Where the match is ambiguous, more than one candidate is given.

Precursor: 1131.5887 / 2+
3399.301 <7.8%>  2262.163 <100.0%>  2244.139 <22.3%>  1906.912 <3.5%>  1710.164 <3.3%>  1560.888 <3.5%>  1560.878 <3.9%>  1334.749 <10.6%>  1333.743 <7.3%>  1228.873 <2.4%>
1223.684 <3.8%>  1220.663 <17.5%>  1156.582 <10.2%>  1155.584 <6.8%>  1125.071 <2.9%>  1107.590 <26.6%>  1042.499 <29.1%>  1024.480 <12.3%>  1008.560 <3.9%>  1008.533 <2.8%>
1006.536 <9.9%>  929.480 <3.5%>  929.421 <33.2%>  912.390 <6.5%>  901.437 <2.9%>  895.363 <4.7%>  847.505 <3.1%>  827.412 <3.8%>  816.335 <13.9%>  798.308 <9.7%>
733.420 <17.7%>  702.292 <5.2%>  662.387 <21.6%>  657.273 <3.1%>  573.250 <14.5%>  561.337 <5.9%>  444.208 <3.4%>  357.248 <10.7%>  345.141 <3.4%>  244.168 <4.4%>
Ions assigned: 244.168 y2; 357.248 y3; 561.337 y5; 662.387 y6; 733.420 y7; 1006.536 y9; 1107.590 y10; 1220.663 y11; 1333.743 y12; 1560.878 y14; 345.141 b3; 444.208 b4; 573.250 b5; 702.292 b6; 816.335 b7; 929.421 b8; 1042.499 b9; 1155.584 b10; 912.390 b8-NH3; 1024.480 b9-H2O; 2262.163 precursor; 1334.749 y12 M+1
Proposed peptide: NTEVEENILLTC(+57.02)LATGFLPK (confident)
Explained intensity: 79%
Cleavages seen: 14 of 19
Precursor neutral mass: 2261.163 Da
Stretches of unproven order: N1-E3, C12-L13, G16-F17, P19-K20

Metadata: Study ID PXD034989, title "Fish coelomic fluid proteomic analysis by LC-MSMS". Enzyme: trypsin. MS used: timsTOF Pro.